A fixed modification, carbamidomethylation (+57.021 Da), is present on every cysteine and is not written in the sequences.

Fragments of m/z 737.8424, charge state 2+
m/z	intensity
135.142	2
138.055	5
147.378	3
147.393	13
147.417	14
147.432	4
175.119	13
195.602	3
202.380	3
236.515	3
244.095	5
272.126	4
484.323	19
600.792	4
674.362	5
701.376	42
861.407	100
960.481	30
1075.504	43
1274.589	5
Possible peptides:
  VGDQDVCGCPLVR, probability 99%
Calculated mass: 1473.6704 Da
Precursor error: -0.1 ppm
Explained intensity: 80%
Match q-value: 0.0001
Organism: Trichoplusia ni
Order not fixed by the main ion series: V1-D3, G8-C9, P10-V12
Assignments:
y1	175.119
internal-DQ	244.095
b3	272.126
y4	484.323
y6	701.376
y7	861.407
y8	960.481
y9	1075.504

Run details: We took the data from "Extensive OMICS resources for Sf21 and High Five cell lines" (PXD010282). The study covers Spodoptera frugiperda and Trichoplusia ni. Recorded for this sample: strain: High Five; material: cells; extract: tryptic peptides, high pH reversed-phase prefractionated; method: MaxQuant Andromeda peak list, HCD FTMS. Enzyme: trypsin. Fragment m/z values are singly charged equivalents where a charge could be assigned, and as recorded otherwise.